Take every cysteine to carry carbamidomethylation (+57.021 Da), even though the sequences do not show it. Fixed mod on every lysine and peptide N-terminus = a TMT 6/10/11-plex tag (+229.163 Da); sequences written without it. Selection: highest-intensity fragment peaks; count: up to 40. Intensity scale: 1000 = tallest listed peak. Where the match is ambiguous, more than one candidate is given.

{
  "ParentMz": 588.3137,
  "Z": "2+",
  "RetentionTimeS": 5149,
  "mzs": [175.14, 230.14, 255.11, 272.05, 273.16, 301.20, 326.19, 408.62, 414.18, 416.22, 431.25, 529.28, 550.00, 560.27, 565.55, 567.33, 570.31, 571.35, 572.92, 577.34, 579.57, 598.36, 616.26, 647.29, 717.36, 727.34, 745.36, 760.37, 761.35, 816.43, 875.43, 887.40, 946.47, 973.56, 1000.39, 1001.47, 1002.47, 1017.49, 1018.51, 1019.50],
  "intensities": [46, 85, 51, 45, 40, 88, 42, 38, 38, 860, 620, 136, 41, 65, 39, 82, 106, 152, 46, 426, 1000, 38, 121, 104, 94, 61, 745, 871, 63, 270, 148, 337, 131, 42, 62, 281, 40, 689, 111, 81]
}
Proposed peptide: ADLSEAANR [confident]
Mods: only the fixed ones | Calculated monoisotopic mass: 1174.6145 Da | Mass error: -1.4 ppm | Share of listed intensity explained: 73% | Protein match: Vimentin (Vim, P31000) | Protein positions: 296-304 | Taxon: Rattus norvegicus
Fragment assignments: 175.14: y1, 431.25: y4, 560.27: y5, 647.29: y6, 760.37: y7, 875.43: y8, 301.20: b1, 416.22: b2, 529.28: b3, 616.26: b4, 745.36: b5, 816.43: b6, 887.40: b7, 1001.47: b8, 414.18: y4-NH3, 598.36: b4-H2O, 727.34: b5-H2O, 717.36: a5, 973.56: a8, 579.57: precursor-H2O^2+, 761.35: y7 isotope, 1002.47: b8 isotope

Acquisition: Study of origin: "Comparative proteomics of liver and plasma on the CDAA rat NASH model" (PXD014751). The sample was prepared from Rattus norvegicus. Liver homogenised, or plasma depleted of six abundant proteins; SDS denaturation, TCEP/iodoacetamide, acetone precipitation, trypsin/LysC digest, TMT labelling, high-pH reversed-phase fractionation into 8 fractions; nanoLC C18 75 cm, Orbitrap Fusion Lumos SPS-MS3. Conditions of this sample: strain: Han Wistar (RjHan:WI); time: 12 weeks on diet; diet: CDAA and CSAA animals mixed in one TMT plex. Digestion of the proteins employed trypsin. MS instrument: Orbitrap Fusion Lumos | fragmentation: CID. Fragment m/z values are accurate only to about 0.5.